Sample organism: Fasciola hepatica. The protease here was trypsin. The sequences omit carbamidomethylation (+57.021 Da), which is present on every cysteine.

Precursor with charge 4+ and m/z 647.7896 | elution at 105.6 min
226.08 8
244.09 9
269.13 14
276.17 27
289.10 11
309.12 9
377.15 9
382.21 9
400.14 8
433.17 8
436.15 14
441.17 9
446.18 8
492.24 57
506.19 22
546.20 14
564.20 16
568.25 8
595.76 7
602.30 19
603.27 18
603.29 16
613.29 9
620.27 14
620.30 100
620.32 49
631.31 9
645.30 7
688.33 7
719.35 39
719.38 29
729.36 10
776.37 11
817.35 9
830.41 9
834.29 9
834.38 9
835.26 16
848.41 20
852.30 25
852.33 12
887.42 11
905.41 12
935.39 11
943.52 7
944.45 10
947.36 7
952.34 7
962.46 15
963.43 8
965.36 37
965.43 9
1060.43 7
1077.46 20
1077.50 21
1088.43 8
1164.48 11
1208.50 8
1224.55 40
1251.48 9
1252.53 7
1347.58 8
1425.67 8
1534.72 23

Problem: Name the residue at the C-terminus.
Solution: That is arginine (R).

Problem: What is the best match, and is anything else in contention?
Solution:
1) SSCTQCQIAQSIFDNEVQSETR - near certain

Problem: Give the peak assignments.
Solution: 276.17 [y2]; 492.24 [y4]; 620.30 [y5]; 848.41 [y7]; 962.46 [y8]; 1077.50 [y9]; 1224.55 [y10]; 436.15 [b4]; 564.20 [b5]; 852.30 [b7]; 965.36 [b8]; 1164.48 [b10]; 602.30 [y5-H2O]; 603.27 [y5-NH3]; 830.41 [y7-H2O]; 944.45 [y8-H2O]; 1060.43 [y9-NH3]; 1534.72 [y13-H2O]; 546.20 [b5-H2O]; 834.29 [b7-H2O]; 835.26 [b7-NH3]; 947.36 [b8-H2O]; 1347.58 [b12-NH3]; 226.08 [internal-NE-H2O]; 244.09 [internal-NE]; 506.19 [internal-FDNE]

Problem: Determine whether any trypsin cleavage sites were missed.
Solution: No, none.

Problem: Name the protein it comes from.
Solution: CD59-like protein (D915_008863, A0A4E0R229), residues 43 to 64.

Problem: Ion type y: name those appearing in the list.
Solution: y2, y4, y5, y7, y8, y9 and y10.